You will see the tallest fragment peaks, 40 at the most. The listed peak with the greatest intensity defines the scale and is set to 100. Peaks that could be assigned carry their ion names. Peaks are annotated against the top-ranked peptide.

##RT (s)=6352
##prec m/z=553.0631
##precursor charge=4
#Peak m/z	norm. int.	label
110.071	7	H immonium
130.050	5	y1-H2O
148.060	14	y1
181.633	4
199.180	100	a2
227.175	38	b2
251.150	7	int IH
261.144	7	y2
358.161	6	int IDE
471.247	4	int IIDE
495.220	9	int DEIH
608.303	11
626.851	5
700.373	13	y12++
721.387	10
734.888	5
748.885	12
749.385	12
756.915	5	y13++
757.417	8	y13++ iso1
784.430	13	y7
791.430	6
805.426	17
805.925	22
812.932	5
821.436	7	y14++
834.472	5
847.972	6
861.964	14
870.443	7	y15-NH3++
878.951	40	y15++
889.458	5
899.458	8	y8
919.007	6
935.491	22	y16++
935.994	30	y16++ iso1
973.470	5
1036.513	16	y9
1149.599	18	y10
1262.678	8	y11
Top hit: LLIIDEIHLLHDNRGPVLE
Probability: 99%
Calculated mass: 2208.2267 Da | Explained intensity: 72% | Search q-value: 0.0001 | Cleavage: one end was not made by the enzyme | Order taken from the database: N13-V17

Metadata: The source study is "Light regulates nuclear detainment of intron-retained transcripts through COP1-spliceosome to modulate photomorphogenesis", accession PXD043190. The sample under study is from Arabidopsis thaliana. Recorded for this sample: genotype: DCS3 overexpression (HA tag); treatment: immunoprecipitation bait DCS3 (HA tag). Enzyme: trypsin. Spectra were recorded on Orbitrap Fusion using HCD fragmentation.